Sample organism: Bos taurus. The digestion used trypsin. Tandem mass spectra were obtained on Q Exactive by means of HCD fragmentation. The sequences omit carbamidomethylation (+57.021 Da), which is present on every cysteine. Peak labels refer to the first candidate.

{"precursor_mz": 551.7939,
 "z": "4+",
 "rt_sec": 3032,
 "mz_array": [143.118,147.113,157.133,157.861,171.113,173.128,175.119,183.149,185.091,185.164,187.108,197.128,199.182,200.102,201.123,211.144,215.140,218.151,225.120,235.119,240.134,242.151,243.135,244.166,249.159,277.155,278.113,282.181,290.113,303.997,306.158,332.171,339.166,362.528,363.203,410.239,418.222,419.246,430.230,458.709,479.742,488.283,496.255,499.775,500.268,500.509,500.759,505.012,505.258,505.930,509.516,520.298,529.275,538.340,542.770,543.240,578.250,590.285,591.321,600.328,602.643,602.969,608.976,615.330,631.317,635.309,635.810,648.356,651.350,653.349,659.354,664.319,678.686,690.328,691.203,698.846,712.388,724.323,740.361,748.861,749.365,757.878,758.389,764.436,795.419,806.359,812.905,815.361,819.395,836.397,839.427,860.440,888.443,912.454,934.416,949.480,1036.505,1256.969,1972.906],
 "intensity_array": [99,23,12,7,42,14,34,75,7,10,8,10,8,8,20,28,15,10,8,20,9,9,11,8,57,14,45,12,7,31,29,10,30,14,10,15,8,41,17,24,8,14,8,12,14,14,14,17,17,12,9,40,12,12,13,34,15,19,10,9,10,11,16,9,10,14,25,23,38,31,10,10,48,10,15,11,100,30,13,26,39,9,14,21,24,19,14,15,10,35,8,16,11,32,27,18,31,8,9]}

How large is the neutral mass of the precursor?
The m/z less the proton mass (1.00728), all multiplied by 4, is 2203.146 Da.

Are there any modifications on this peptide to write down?
No modifications to list.

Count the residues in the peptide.
Residues: 20.

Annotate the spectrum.
175.12 = y1 +R | 306.16 = y2 +M | 419.25 = y3 +L | 520.30 = y4 +T | 635.31 = y5 +D | 749.37 = y6 +N | 836.40 = y7 +S | 949.48 = y8 +L | 1036.51 = y9 +S | 635.81 = y11++ +PH | 748.86 = y13++ +PE | 812.91 = y14++ +K | 912.45 = y16++ +AQ | 678.69 = y18+++ +PI | 171.11 = b2 +AV | 740.36 = y13-NH3++ | 143.12 = a2 | 282.18 = internal PIA | 410.24 = internal PIAQ

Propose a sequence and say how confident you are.
AVPIAQKPEPHSLSNDTLMR (confidence 0.99)